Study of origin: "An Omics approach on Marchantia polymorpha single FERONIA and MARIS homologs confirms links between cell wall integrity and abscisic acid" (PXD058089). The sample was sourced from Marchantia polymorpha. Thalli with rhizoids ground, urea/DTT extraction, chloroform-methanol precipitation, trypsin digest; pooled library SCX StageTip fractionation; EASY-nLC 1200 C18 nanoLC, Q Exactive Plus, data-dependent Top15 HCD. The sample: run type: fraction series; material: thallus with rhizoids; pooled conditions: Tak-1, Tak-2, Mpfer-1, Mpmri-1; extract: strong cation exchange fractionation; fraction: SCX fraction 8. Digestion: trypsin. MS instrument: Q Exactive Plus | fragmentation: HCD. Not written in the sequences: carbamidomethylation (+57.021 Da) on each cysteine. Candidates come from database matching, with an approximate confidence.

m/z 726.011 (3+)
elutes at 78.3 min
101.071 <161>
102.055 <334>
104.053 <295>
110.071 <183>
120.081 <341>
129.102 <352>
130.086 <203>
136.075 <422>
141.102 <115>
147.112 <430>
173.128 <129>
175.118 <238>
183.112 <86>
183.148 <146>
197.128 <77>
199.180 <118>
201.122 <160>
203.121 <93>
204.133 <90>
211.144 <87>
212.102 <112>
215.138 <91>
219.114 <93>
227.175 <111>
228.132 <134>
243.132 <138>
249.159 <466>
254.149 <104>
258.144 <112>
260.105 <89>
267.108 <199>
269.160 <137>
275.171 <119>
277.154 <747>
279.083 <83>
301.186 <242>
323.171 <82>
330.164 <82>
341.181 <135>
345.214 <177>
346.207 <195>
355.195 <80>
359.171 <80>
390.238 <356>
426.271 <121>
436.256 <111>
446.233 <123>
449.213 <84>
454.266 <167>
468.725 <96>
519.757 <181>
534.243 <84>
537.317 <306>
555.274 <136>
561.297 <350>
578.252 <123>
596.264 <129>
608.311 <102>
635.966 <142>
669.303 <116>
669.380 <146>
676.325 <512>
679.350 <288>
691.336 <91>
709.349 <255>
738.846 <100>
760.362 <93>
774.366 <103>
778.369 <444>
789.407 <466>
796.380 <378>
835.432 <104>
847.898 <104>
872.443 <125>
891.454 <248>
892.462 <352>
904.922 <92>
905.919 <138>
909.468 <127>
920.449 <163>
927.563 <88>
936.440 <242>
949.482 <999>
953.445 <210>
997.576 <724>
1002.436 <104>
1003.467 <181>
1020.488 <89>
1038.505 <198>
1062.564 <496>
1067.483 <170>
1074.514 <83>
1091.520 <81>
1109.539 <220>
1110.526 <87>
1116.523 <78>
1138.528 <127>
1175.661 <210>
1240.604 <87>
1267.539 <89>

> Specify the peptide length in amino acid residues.
Length: 19 residues.

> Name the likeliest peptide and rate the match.
  EHTVELSIEAMM[+15.9949]LDSQAQK [fairly confident]
  EHTVELSIEAM[+15.9949]MLDSQAQK [doubtful]

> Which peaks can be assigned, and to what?
Imm-Q = 101.07; a1 = 102.06; Imm-M = 104.05; Imm-H = 110.07; y1-H2O = 129.10; y1-NH3 = 130.09; y1 = 147.11; y2-NH3 = 258.14; b2 = 267.11; y2 = 275.17; int. TVE = 330.16; y3 = 346.21; b8-H2O++ = 446.23; b4-H2O = 449.21; y8++ = 468.73; b9++ = 519.76; y9++ = 534.24; b10++ = 555.27; y5 = 561.30; b5-H2O = 578.25; b5 = 596.26; y6 = 676.33; b6-H2O = 691.34; b6 = 709.35; b7-H2O = 778.37; y7 = 789.41; b7 = 796.38; y8-CH4SO = 872.44; b8-H2O = 891.45; b8 = 909.47; y8 = 936.44; b9-H2O = 1020.49; b9 = 1038.51; y9 = 1067.48; y10-CH4SO = 1074.51; b10 = 1109.54; y10 = 1138.53

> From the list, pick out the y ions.
y1, y2, y3, y5, y6, y7, y8, y9 and y10.

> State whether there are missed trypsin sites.
Zero.

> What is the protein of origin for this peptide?
phosphoethanolamine N-methyltransferase (AXG93_4620s1080, A0A176VWV5), residues 31 to 49; number of other genes with the same peptide: 1.